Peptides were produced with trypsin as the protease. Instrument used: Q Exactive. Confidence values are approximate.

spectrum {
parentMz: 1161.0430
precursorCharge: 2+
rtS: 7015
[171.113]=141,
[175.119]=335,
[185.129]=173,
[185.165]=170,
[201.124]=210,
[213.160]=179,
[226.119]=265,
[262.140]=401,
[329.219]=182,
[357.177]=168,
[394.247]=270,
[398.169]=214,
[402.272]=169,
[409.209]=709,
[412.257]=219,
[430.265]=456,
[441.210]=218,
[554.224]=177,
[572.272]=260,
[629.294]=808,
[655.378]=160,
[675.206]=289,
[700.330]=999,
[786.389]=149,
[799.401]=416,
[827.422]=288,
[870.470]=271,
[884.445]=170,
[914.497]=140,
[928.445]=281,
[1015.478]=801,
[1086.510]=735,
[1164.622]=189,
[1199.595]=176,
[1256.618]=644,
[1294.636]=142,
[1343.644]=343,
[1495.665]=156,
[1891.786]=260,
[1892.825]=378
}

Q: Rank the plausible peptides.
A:
- KLSTPQGDC[Trioxidation]SGLASEVAGYFDK | 90%

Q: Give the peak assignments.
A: 262.140 (y2 +DK); 409.209 (y3 +F); 572.272 (y4 +Y); 629.294 (y5 +G); 700.330 (y6 +A); 799.401 (y7 +V); 928.445 (y8 +E); 1015.478 (y9 +S); 1086.510 (y10 +A); 1199.595 (y11 +L); 1256.618 (y12 +G); 1343.644 (y13 +S); 1891.786 (y18); 329.219 (b3 +KLS); 430.265 (b4 +T); 655.378 (b6 +PQ); 827.422 (b8 +GD); 412.257 (b4-H2O); 402.272 (a4); 171.113 (int GL); 185.129 (int LA); 201.124 (int LS); 226.119 (int PQ); 357.177 (int EVAG); 398.169 (int PQGD)

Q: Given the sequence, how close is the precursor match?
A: +8.0 ppm, based on a calculated m/z of 1161.0337.